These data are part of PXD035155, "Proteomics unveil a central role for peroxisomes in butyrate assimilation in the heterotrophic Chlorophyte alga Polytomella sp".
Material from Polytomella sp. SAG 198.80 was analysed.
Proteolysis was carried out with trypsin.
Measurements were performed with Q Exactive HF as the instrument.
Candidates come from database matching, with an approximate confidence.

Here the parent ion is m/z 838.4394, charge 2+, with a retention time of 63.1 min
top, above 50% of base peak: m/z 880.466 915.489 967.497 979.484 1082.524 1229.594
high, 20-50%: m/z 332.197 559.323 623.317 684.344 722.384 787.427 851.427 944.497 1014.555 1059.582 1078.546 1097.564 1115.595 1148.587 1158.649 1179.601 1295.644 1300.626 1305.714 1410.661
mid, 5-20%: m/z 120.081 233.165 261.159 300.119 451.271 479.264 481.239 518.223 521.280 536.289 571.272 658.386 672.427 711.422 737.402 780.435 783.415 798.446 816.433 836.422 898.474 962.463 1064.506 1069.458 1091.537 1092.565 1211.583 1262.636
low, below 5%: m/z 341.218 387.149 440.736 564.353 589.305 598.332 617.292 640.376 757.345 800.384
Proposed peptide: SDPAFVC[Carbamidomethyl]QVLAEVIK
Confidence: fairly confident
Mods: carbamidomethylation on C7; Elemental formula: C75H122N18O23S; Precursor mass error: -0.5 ppm; Matched intensity: 10%; Bonds covered: 6 of 14; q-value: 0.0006; Residues whose order the peaks leave open: S1-D2, C7-V9, L10-K15
Annotated peaks: 1059.58 [y9], 1158.65 [y10], 1305.71 [y11], 300.12 [b3], 518.22 [b5], 672.43 [y6], 737.40 [y13++], 120.08 [immonium F], 617.29 [b6]
Another precursor seems to contribute: LFAFIGDGSFQM[Oxidation]TVQEVSTM[Oxidation]LR/3 at m/z 837.07, with 261.16 [b2], 332.20 [b3], 479.26 [b4], 623.32 [y5], 722.38 [y6], 851.43 [y7], 979.48 [y8], 1078.55 [y9], 1179.60 [y10]